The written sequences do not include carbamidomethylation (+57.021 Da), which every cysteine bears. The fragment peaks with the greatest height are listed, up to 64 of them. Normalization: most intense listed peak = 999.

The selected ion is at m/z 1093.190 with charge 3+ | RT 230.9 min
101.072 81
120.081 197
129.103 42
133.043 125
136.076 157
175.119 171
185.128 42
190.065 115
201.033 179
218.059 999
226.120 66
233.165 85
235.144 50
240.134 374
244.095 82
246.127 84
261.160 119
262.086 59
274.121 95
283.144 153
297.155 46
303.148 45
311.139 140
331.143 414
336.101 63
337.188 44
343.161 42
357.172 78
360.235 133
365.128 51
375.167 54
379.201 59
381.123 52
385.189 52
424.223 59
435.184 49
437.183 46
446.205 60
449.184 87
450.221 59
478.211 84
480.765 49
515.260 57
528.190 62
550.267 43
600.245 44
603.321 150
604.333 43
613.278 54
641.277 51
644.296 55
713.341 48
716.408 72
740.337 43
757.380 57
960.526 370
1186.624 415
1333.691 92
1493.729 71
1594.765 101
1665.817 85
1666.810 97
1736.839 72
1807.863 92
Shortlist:
1) GCIFYVGDAICTIAAATCFPEPFINEGKR, near certain, 99%
PTMs: only the fixed ones; Protein's organism: Homo sapiens; Neutral mass: 3276.548 Da; Order not shown by the fragments: G1-C2, G7-I13, P20-E21, P22-F23, N25-E26, G27-K28
Marked peaks: imm F at 120.081, imm C(cam) at 133.043, imm Y at 136.076, y1+ at 175.119, internal AI at 185.128, a2+ at 190.065, b2+ at 218.059, internal IF-CO at 233.165, internal NE at 244.095, internal CI-CO at 246.127, internal IF at 261.160, internal CT at 262.086, internal CI at 274.121, internal FY-CO at 283.144, a3+ at 303.148, internal FY at 311.139, b3+ at 331.143, internal VGDA at 343.161, y3+ at 360.235, internal ICT at 375.167, internal IFY at 424.223, internal YVGD at 435.184, internal AICT at 446.205, b4+ at 478.211, y8++ at 480.765, y5+ at 603.321, a5+ at 613.278, b5+ at 641.277, y6+ at 716.408, b6+ at 740.337, y8+ at 960.526, y10+ at 1186.624, y11+ at 1333.691, y12+ at 1493.729, y13+ at 1594.765, y14+ at 1665.817, y14+ isotope at 1666.810, y15+ at 1736.839, y16+ at 1807.863

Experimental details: The sample derives from Homo sapiens. Recorded for this sample: material: peripheral blood mononuclear cells; treatment: inflammatory stimulation plus dexamethasone; extract: nuclear proteins; method: Q Exactive LC-MS/MS. MS2 fragmentation method: HCD.